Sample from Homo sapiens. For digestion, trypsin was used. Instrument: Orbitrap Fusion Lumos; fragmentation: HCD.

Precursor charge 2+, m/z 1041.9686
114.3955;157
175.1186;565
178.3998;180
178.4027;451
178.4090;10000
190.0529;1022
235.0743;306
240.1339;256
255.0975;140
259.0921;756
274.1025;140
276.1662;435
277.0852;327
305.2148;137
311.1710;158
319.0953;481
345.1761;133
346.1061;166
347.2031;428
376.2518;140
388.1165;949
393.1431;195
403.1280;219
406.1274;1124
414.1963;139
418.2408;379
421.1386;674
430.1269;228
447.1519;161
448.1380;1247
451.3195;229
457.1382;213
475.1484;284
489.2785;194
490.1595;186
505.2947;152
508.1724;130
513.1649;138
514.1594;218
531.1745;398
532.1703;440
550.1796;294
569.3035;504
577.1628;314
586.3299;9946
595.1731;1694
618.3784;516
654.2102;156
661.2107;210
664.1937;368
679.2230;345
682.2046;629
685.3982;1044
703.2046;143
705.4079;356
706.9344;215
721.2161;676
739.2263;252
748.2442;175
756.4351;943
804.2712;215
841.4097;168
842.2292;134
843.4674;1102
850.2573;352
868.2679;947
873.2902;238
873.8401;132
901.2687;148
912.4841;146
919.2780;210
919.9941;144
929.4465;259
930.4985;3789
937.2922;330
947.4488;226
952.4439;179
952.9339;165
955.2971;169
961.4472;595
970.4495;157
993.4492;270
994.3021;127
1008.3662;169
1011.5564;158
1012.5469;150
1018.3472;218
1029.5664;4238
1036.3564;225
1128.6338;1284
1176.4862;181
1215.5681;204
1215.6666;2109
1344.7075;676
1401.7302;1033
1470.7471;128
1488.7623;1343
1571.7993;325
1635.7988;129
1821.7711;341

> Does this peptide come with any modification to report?
Yes. Present: acetylation on the N-terminus, oxidation on M1 and oxidation on M4.

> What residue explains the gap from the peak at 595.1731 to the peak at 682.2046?
The distance between the peaks is 87.0315, which fits the residue mass of serine (S), 87.0320.

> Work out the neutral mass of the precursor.
The neutral mass is 2081.923 Da, from (m/z − 1.00728) × 2.

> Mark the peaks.
y1+ 175.1186, y2+ 276.1662, y3+ 347.2031, y4+ 418.2408, y5+ 489.2785, y6+ 586.3299, y7+ 685.3982, y8+ 756.4351, y9+ 843.4674, y10+ 930.4985, y11+ 1029.5664, y12+ 1128.6338, y13+ 1215.6666, y14+ 1344.7075, y15+ 1401.7302, y16+ 1488.7623, y17+ 1635.7988, y19++ 947.4488, b1+ 190.0529, b2+ 319.0953, b3+ 448.1380, b4+ 595.1731, b5+ 682.2046, b6+ 739.2263, b7+ 868.2679, b8+ 955.2971, y6-NH3+ 569.3035, y10-H2O+ 912.4841, y11-H2O+ 1011.5564, y11-NH3+ 1012.5469, y16-H2O+ 1470.7471, y17-CH4SO+ 1571.7993, b2-CH4SO+ 255.0975, b3-H2O+ 430.1269, b4-CH4SO+ 531.1745, b4-H2O+ 577.1628, b5-H2O+ 664.1937, b6-H2O+ 721.2161, b7-CH4SO+ 804.2712, b7-H2O+ 850.2573, b8-H2O+ 937.2922, b9-H2O+ 1036.3564, a5+ 654.2102, internal-M[Oxidation]S 235.0743, internal-PAA 240.1339, internal-EE 259.0921, internal-SGE 274.1025, internal-EM[Oxidation] 277.0852, internal-PAAA 311.1710, internal-VSSA 345.1761, internal-EEM[Oxidation]-H2O 388.1165, internal-EEM[Oxidation] 406.1274, internal-EM[Oxidation]SG 421.1386

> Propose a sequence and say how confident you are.
[Acetyl]-M[Oxidation]EEM[Oxidation]SGESVVSSAVPAAATR
Confidence: 99%

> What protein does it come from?
BTB/POZ domain-containing adapter for CUL3-mediated RhoA degradation protein 3 (KCTD10, Q9H3F6), residues 1 to 20.